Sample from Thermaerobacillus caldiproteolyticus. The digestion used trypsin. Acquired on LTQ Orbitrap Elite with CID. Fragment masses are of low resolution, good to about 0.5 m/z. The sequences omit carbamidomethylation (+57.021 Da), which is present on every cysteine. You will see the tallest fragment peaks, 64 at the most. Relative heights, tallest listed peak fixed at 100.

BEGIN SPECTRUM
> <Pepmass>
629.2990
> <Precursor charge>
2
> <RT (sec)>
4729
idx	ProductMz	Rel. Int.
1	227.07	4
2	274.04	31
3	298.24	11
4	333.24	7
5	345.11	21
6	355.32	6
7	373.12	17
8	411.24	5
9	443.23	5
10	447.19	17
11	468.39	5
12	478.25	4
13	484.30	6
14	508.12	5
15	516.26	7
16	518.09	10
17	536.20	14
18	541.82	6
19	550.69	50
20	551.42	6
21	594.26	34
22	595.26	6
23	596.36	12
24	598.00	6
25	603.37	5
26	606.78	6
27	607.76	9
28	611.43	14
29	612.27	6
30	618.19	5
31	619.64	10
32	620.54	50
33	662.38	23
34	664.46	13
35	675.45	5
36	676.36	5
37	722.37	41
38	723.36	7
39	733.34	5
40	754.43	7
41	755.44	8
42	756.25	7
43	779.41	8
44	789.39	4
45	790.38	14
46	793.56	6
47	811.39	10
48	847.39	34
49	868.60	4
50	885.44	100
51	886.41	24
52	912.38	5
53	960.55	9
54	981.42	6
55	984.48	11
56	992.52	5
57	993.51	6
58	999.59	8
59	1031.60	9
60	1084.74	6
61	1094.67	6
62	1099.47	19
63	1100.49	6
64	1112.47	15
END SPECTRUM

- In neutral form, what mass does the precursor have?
  The neutral mass is 1256.583 Da, from (m/z − 1.00728) × 2.

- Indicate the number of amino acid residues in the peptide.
  A total of 10 residues.

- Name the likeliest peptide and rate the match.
  SADVYQFNWK
Probability: 99%
Runners-up: n/a

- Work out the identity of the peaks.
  [(274.04, "b3"), (333.24, "y2"), (345.11, "a4"), (373.12, "b4"), (443.23, "y6++"), (447.19, "y3"), (536.20, "b5"), (550.69, "y8++"), (594.26, "y4"), (595.26, "y4 isotope"), (620.54, "prec-H2O++"), (722.37, "y5"), (723.36, "y5 isotope"), (811.39, "b7"), (885.44, "y6"), (886.41, "y6 isotope"), (984.48, "y7"), (1099.47, "y8"), (1100.49, "y8 isotope")]

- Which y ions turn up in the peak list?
  y2, y3, y4, y5, y6, y7 and y8.

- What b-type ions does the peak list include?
  b3, b4, b5 and b7.